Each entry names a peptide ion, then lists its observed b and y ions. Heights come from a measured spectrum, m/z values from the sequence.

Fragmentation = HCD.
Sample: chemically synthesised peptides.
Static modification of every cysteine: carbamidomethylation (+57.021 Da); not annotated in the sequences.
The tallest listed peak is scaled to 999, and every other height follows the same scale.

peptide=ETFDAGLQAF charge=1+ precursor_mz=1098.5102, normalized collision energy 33
166.086 837 = y1
231.098 279 = b2
365.182 418 = y3
493.193 511 = b4
564.230 256 = b5
621.251 999 = b6
734.336 767 = b7
862.394 256 = b8
933.431 209 = b9

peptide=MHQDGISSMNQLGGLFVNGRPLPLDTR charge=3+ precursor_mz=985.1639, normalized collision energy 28
175.119 90 = y1
269.107 659 = b2
276.167 999 = y2
391.194 20 = y3
397.165 190 = b3
512.192 120 = b4
569.214 50 = b5
569.820 20 = y10 2+
601.330 20 = y5
682.298 140 = b6
749.430 30 = y13 2+
769.330 30 = b7
777.941 20 = y14 2+
806.452 60 = y15 2+
811.467 40 = y7
856.362 30 = b8
862.994 40 = y16 2+
927.023 10 = y17 2+
984.045 40 = y18 2+
987.402 10 = b9
1049.565 30 = y19 2+
1093.081 50 = y20 2+
1136.597 180 = y21 2+
1193.139 30 = y22 2+
1221.650 90 = y23 2+
1229.504 20 = b11
1279.163 80 = y24 2+
1339.662 30 = b25 2+
1342.588 20 = b12
1343.193 110 = y25 2+

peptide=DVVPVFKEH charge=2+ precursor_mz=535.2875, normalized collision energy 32
156.077 120 = y1
215.103 949 = b2
285.119 80 = y2
314.171 80 = b3
378.706 729 = y6 2+
411.224 10 = b4
413.214 120 = y3
428.240 90 = y7 2+
560.283 380 = y4
659.351 150 = y5
756.404 999 = y6
855.472 70 = y7

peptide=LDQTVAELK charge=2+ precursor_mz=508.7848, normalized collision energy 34
147.113 320 = y1
229.118 519 = b2
260.197 859 = y2
280.176 30 = y5 2+
357.177 140 = b3
389.239 230 = y3
394.729 30 = y7 2+
458.225 40 = b4
460.277 919 = y4
559.345 500 = y5
660.393 849 = y6
788.451 509 = y7
903.478 999 = y8

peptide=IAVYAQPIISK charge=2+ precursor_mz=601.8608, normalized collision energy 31
147.113 160 = y1
185.128 999 = b2
234.145 210 = y2
284.197 270 = b3
347.229 200 = y3
460.266 30 = y8 2+
557.366 799 = y5
685.424 110 = y6
756.461 669 = y7
919.525 809 = y8
1018.593 420 = y9
1089.630 240 = y10

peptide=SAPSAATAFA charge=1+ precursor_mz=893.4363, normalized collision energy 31
237.123 407 = y2
256.129 999 = b3
414.198 290 = b5
485.235 453 = b6
586.283 349 = b7
657.320 395 = b8
735.367 709 = y8
804.389 197 = b9

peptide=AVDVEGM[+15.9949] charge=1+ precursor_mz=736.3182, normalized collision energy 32
166.053 270 = y1
171.113 150 = b2
223.075 350 = y2
286.140 999 = b3
352.117 110 = y3
385.208 160 = b4
451.186 80 = y4
514.251 60 = b5
566.213 40 = y5

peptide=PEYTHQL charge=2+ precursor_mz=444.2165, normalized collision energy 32
132.102 310 = y1
227.103 999 = b2
260.160 240 = y2
314.640 180 = b5 2+
378.669 330 = b6 2+
390.166 200 = b3
397.219 799 = y3
491.214 230 = b4
498.267 270 = y4
628.273 300 = b5
661.330 390 = y5
790.373 559 = y6

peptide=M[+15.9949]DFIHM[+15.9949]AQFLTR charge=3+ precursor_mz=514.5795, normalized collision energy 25
175.119 70 = y1
195.129 20 = y3 2+
263.070 270 = b2
268.663 80 = y4 2+
276.167 210 = y2
330.644 60 = b5 2+
332.692 30 = y5 2+
389.251 460 = y3
404.162 160 = b6 2+
410.138 220 = b3
439.680 110 = b7 2+
441.729 130 = y7 2+
503.710 240 = b8 2+
510.258 629 = y8 2+
523.222 40 = b4
536.319 999 = y4
566.800 430 = y9 2+
577.244 50 = b9 2+
640.334 569 = y10 2+
660.281 60 = b5
664.378 270 = y5
697.848 480 = y11 2+
735.415 190 = y6
878.354 50 = b7
882.450 90 = y7
1006.412 30 = b8
1019.509 20 = y8